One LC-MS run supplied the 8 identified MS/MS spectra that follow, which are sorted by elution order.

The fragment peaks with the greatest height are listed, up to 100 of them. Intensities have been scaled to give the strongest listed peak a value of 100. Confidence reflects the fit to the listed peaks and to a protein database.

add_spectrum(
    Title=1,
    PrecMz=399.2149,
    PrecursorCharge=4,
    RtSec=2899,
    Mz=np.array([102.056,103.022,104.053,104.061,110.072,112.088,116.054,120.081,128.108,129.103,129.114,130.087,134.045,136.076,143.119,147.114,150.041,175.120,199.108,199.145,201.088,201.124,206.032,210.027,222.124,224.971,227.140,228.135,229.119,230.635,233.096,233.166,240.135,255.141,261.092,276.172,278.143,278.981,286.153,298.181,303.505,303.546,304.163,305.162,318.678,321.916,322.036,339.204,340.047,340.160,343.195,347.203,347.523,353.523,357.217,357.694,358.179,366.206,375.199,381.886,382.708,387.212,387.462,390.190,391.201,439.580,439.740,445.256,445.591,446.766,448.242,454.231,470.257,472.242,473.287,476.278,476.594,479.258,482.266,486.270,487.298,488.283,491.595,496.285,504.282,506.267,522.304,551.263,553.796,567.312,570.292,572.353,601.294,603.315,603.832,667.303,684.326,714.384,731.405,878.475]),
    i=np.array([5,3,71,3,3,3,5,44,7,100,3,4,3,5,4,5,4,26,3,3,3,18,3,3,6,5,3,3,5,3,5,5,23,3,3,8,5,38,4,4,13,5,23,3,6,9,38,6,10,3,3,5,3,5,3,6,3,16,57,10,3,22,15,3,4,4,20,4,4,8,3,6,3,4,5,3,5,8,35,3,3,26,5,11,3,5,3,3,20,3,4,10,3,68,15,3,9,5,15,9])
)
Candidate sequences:
1. MEKVDIFKDIAER (prob. 0.99)
Modifications: none | Cleavages seen: 10 of 12 | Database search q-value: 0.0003 | Order not shown by the fragments: M1-E2, K3-V4
Peak assignments: {"102.06": "Imm-E", "104.05": "Imm-M", "112.09": "Imm-R-NH3", "120.08": "Imm-F", "129.11": "Imm-R", "175.12": "y_1", "201.09": "internal-AE", "201.12": "internal-DI-CO", "229.12": "internal-DI", "233.10": "a_2", "261.09": "b_2", "276.17": "internal-FK", "286.15": "y_2-H2O", "304.16": "y_2", "339.20": "internal-EKV-H2O", "357.22": "internal-EKV", "357.69": "y_6-NH3(2+)", "366.21": "y_6(2+)", "375.20": "y_3", "391.20": "internal-FKD", "439.74": "y_7(2+)", "445.26": "y_11(3+)", "445.59": "y_11(3+) 13C", "472.24": "internal-EKVD", "488.28": "y_4", "496.29": "y_8(2+)", "504.28": "internal-DIFK", "553.80": "y_9(2+)", "603.32": "y_5", "714.38": "y_6-NH3", "731.41": "y_6", "878.48": "y_7"}

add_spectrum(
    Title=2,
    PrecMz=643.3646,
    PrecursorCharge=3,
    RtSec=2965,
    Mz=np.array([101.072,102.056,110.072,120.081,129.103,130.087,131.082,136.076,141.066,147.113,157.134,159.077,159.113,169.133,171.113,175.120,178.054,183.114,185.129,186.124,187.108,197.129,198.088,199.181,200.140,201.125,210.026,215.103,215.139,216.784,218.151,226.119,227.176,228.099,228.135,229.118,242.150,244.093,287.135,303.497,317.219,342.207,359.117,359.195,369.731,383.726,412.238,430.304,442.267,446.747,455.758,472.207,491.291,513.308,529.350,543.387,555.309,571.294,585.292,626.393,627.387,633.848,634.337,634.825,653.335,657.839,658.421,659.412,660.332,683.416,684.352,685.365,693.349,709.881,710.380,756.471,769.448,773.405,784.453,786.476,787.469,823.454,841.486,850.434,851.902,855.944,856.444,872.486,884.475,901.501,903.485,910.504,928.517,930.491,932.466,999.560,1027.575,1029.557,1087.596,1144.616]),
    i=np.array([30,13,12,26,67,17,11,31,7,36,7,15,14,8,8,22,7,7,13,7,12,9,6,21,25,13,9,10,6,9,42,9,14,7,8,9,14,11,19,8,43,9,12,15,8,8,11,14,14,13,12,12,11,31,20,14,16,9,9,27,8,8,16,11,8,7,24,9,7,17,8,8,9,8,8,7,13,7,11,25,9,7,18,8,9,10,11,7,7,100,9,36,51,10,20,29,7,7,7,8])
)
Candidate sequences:
1. KAEIALGTGSVDQDLIVAK (prob. 0.99)
Modifications: none | Cleavages seen: 16 of 18 | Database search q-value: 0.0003 | Order not shown by the fragments: K1-A2, E3-I4
Peak assignments: {"101.07": "Imm-Q", "102.06": "Imm-E", "129.10": "y_1-H2O", "130.09": "y_1-NH3", "131.08": "internal-GT-CO", "141.07": "internal-GT-H2O", "147.11": "y_1", "157.13": "internal-IA-CO", "159.08": "internal-GT", "159.11": "y_3(2+)", "171.11": "internal-LG", "183.11": "b_2-NH3", "185.13": "internal-IA", "187.11": "internal-SV", "199.18": "internal-LI-CO", "200.14": "b_2", "201.13": "y_2-NH3", "215.10": "internal-VD", "218.15": "y_2", "227.18": "internal-LI", "229.12": "internal-DL", "242.15": "internal-ALG", "244.09": "internal-DQ", "317.22": "y_3", "342.21": "b_7(2+)", "359.12": "internal-DQD", "383.73": "b_8-H2O(2+)", "412.24": "b_9-H2O(2+)", "430.30": "y_4", "442.27": "b_4", "455.76": "b_10-H2O(2+)", "472.21": "internal-DQDL", "513.31": "b_5", "543.39": "y_5", "626.39": "b_6", "658.42": "y_6", "683.42": "b_7", "684.35": "b_14-H2O(2+)", "693.35": "b_14(2+)", "769.45": "y_7-NH3", "784.45": "b_8", "786.48": "y_7", "823.45": "b_9-H2O", "841.49": "b_9", "856.44": "y_17-NH3(2+)", "884.48": "y_8-NH3", "901.50": "y_8", "910.50": "b_10-H2O", "928.52": "b_10", "1027.58": "b_11", "1087.60": "y_10", "1144.62": "y_11"}

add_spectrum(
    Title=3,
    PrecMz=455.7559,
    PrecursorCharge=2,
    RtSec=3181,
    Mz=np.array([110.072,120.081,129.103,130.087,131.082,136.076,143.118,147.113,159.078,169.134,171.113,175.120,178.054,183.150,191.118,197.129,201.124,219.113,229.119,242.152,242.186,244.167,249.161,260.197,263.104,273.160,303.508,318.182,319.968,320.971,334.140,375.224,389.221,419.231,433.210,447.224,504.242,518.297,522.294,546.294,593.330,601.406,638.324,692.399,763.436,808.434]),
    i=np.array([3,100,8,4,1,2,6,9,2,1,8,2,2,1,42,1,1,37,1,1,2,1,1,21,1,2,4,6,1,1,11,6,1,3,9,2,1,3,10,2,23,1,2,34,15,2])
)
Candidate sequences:
1. FAVAFDIK (prob. 0.99)
Modifications: none | Cleavages seen: 7 of 7 | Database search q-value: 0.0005 | Order not shown by the fragments: none
Peak assignments: {"120.08": "Imm-F", "129.10": "y_1-H2O", "130.09": "y_1-NH3", "143.12": "internal-AV-CO", "147.11": "y_1", "171.11": "internal-AV", "191.12": "a_2", "201.12": "internal-DI-CO", "219.11": "b_2", "229.12": "internal-DI", "242.15": "internal-AVA", "242.19": "y_2-H2O", "260.20": "y_2", "263.10": "internal-FD", "318.18": "b_3", "334.14": "internal-AFD", "375.22": "y_3", "389.22": "b_4", "433.21": "internal-VAFD", "447.22": "internal-AFDI", "522.29": "y_4", "593.33": "y_5", "692.40": "y_6", "763.44": "y_7"}

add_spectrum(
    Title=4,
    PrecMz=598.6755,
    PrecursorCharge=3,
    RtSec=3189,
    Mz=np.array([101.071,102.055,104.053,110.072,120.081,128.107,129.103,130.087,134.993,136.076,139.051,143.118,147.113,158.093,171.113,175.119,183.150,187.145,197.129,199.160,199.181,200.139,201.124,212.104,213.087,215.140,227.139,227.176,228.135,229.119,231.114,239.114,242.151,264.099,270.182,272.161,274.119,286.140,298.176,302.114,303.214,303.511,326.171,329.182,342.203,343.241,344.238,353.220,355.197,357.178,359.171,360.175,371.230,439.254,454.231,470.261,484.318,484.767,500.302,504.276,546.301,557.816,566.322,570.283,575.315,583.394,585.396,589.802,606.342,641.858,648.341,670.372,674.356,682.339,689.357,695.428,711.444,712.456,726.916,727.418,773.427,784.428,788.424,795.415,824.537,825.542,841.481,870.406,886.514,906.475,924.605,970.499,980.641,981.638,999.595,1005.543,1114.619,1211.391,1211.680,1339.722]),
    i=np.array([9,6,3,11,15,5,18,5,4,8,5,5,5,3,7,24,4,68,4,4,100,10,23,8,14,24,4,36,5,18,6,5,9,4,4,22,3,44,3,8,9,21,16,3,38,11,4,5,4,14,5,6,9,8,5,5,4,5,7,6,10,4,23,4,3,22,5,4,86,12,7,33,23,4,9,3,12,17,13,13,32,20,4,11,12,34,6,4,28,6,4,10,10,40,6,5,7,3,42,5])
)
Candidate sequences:
1. LLDLGAPDIIVQNEKR (prob. 0.99)
Modifications: none | Cleavages seen: 13 of 15 | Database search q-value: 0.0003 | Order not shown by the fragments: N13-E14
Peak assignments: {"101.07": "Imm-Q", "102.06": "Imm-E", "143.12": "internal-LG-CO", "158.09": "y_1-NH3", "171.11": "internal-LG", "175.12": "y_1", "199.18": "a_2", "200.14": "internal-VQ-CO", "201.12": "internal-LD-CO", "213.09": "internal-PD", "227.18": "b_2", "228.14": "internal-VQ", "229.12": "internal-LD", "242.15": "internal-LGA", "286.14": "internal-DLG", "303.21": "y_2", "326.17": "internal-PDI", "342.20": "b_3", "357.18": "internal-DLGA", "439.25": "internal-PDII", "500.30": "y_8(2+)", "546.30": "y_4", "557.82": "y_9(2+)", "606.34": "y_10(2+)", "641.86": "y_11(2+)", "670.37": "y_12(2+)", "674.36": "y_5", "726.92": "y_13(2+)", "727.42": "y_13(2+) 13C", "773.43": "y_6", "784.43": "y_14(2+)", "886.51": "y_7", "999.60": "y_8", "1114.62": "y_9", "1211.68": "y_10"}

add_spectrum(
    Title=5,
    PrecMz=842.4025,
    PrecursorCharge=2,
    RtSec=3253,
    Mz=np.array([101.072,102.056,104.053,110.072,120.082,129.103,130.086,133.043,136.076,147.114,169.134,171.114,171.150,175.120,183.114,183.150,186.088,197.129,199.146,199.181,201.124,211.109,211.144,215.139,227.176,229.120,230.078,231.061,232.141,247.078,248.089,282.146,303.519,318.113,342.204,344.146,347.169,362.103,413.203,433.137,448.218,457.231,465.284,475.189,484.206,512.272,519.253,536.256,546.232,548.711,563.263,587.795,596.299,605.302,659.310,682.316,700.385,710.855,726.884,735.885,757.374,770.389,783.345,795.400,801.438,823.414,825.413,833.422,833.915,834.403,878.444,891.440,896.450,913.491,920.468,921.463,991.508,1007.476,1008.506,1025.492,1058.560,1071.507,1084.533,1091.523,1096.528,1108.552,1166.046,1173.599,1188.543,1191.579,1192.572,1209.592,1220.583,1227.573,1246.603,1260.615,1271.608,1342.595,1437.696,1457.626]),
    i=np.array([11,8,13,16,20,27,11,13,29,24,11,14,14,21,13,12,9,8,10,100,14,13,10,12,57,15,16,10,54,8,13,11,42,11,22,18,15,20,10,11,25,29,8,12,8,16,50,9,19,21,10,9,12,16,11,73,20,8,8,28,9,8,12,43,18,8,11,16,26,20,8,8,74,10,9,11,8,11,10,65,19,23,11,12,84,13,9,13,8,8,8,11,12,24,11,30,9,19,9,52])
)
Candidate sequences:
1. LLDDMAETLYATDGR (prob. 0.99)
Modifications: none | Cleavages seen: 13 of 14 | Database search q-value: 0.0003 | Order not shown by the fragments: none
Peak assignments: {"102.06": "Imm-E", "104.05": "Imm-M", "136.08": "Imm-Y", "175.12": "y_1", "197.13": "internal-TL-H2O", "199.18": "a_2", "201.12": "internal-LD-CO", "215.14": "internal-TL", "227.18": "b_2", "229.12": "internal-LD", "231.06": "internal-DD", "232.14": "y_2", "318.11": "internal-DMA", "342.20": "b_3", "344.15": "internal-LDD", "347.17": "y_3", "362.10": "internal-DDM", "433.14": "internal-DDMA", "448.22": "y_4", "457.23": "b_4", "475.19": "internal-LDDM", "519.25": "y_5", "659.31": "b_6", "682.32": "y_6", "795.40": "y_7", "878.44": "y_8-H2O", "896.45": "y_8", "1007.48": "y_9-H2O", "1025.49": "y_9", "1096.53": "y_10", "1227.57": "y_11", "1342.60": "y_12", "1457.63": "y_13"}

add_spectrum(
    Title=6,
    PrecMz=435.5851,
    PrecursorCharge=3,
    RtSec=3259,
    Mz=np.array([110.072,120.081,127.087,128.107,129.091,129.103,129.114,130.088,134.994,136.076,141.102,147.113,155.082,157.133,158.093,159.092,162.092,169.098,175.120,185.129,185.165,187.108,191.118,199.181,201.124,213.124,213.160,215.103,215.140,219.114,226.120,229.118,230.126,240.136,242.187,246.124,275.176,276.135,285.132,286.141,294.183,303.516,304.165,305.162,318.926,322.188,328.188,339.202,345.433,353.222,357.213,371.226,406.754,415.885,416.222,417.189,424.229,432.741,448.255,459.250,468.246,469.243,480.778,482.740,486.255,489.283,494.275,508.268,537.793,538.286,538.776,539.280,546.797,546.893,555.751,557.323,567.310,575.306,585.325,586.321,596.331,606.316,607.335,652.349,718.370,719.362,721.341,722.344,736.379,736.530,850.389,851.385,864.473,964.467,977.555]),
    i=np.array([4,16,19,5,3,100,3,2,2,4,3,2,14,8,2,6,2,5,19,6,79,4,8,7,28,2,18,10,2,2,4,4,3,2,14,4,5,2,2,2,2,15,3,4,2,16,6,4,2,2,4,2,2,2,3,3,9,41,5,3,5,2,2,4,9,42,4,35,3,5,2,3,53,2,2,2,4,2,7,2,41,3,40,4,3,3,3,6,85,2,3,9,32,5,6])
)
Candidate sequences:
1. IVDLKEVWFR (prob. 0.99)
Modifications: none | Cleavages seen: 9 of 9 | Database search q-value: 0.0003 | Order not shown by the fragments: none
Peak assignments: {"120.08": "Imm-F", "129.11": "Imm-R", "158.09": "y_1-NH3", "159.09": "Imm-W", "175.12": "y_1", "185.17": "a_2", "187.11": "internal-VD-CO", "201.12": "internal-DL-CO", "213.16": "b_2", "215.10": "internal-VD", "229.12": "internal-DL", "242.19": "internal-LK", "246.12": "y_3-NH3(2+)", "305.16": "y_2-NH3", "322.19": "y_2", "328.19": "b_3", "357.21": "internal-DLK", "424.23": "y_6-NH3(2+)", "432.74": "y_6(2+)", "486.26": "internal-DLKE", "489.28": "y_7(2+)", "508.27": "y_3", "537.79": "y_8-H2O(2+)", "538.29": "y_8-NH3(2+)", "546.80": "y_8(2+)", "596.33": "y_9(2+)", "607.34": "y_4", "718.37": "y_5-H2O", "736.38": "y_5", "864.47": "y_6", "977.56": "y_7"}

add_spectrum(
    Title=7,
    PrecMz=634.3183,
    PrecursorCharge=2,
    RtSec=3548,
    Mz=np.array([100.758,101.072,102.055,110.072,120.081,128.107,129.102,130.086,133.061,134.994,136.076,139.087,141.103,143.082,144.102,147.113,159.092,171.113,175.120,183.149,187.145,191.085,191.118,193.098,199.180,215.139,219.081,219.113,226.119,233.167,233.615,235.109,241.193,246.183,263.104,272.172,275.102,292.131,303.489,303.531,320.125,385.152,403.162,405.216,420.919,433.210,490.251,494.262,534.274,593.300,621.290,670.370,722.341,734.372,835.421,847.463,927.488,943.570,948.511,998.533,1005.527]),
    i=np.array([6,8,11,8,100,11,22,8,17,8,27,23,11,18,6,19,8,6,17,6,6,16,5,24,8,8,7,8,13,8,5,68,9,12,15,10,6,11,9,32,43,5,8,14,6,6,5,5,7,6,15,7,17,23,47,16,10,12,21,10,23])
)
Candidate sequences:
1. DFGTLLMEDVK (prob. 0.99)
Modifications: none | Cleavages seen: 8 of 10 | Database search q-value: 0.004 | Order not shown by the fragments: D1-F2, E8-D9
Peak assignments: {"102.06": "Imm-E", "120.08": "Imm-F", "129.10": "y_1-H2O", "130.09": "y_1-NH3", "147.11": "y_1", "187.15": "internal-TL-CO", "215.14": "internal-TL", "235.11": "a_2", "246.18": "y_2", "263.10": "b_2", "292.13": "a_3", "320.13": "b_3", "403.16": "b_4-H2O", "490.25": "y_4", "494.26": "y_9-H2O(2+)", "621.29": "y_5", "734.37": "y_6", "847.46": "y_7", "948.51": "y_8", "1005.53": "y_9"}

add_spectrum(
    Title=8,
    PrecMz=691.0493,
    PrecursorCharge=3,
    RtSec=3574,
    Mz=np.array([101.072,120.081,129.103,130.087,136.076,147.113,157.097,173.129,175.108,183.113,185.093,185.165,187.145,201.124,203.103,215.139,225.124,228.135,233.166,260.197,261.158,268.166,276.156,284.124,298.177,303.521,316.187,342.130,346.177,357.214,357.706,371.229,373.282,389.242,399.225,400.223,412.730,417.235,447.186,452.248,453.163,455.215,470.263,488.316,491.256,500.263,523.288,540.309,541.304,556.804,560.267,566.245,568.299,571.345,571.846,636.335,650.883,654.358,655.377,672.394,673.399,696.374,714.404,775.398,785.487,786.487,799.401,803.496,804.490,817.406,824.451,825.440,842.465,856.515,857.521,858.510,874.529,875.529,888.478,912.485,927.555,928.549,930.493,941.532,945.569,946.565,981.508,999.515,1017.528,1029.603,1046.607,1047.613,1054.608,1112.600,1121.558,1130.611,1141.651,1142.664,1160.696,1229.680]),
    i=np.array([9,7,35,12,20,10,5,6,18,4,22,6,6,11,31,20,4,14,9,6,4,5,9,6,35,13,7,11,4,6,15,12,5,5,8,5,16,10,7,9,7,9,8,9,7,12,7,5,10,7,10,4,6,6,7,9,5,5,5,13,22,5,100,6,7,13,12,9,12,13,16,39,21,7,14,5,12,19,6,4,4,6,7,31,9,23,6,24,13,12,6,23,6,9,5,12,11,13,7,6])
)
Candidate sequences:
1. ELKPGEYLSLVQPEDLLK (prob. 0.99)
Modifications: none | Cleavages seen: 10 of 17 | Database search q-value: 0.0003 | Order not shown by the fragments: E1-K3, P4-Y7, P13-D15
Peak assignments: {"101.07": "Imm-Q", "129.10": "y_1-H2O", "130.09": "y_1-NH3", "136.08": "Imm-Y", "147.11": "y_1", "173.13": "internal-LS-CO", "183.11": "internal-LS-H2O", "187.15": "y_3(2+)", "201.12": "internal-LS", "215.14": "a_2", "225.12": "b_2-H2O", "228.14": "internal-VQ", "260.20": "y_2", "284.12": "internal-PGE", "342.13": "internal-PED", "357.71": "y_6(2+)", "371.23": "b_3", "373.28": "y_3", "412.73": "y_7-H2O(2+)", "447.19": "internal-PGEY", "455.22": "internal-PEDL", "500.26": "b_9-H2O(2+)", "556.80": "b_10-H2O(2+)", "568.30": "internal-PEDLL", "636.34": "b_6-H2O", "714.40": "y_6", "799.40": "b_7-H2O", "817.41": "b_7", "824.45": "y_7-H2O", "825.44": "y_7-NH3", "842.47": "y_7", "912.49": "b_8-H2O", "930.49": "b_8", "941.53": "y_8", "999.52": "b_9-H2O", "1017.53": "b_9", "1054.61": "y_9", "1112.60": "b_10-H2O", "1130.61": "b_10", "1141.65": "y_10", "1229.68": "b_11"}

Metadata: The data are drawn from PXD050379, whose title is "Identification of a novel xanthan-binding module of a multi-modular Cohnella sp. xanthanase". The specimen is from Cohnella sp. A xanthan-degrading Cohnella sp. isolate from spoiled food thickener was grown on LB, glucose mineral medium or xanthan mineral medium. Culture supernatant secretomes (three biological replicates per medium) were compared by label-free proteomics to find xanthan-induced enzymes, leading to the xanthanase CspXan9 and its novel CBM66 xanthan-binding module. Sample conditions: strain: 56 VKM B-36720; genome: JAZDQE000000000; material: culture supernatant (secretome); extract: in-gel tryptic digest. The proteins were cleaved with trypsin. Acquisition: HCD on Q Exactive HF.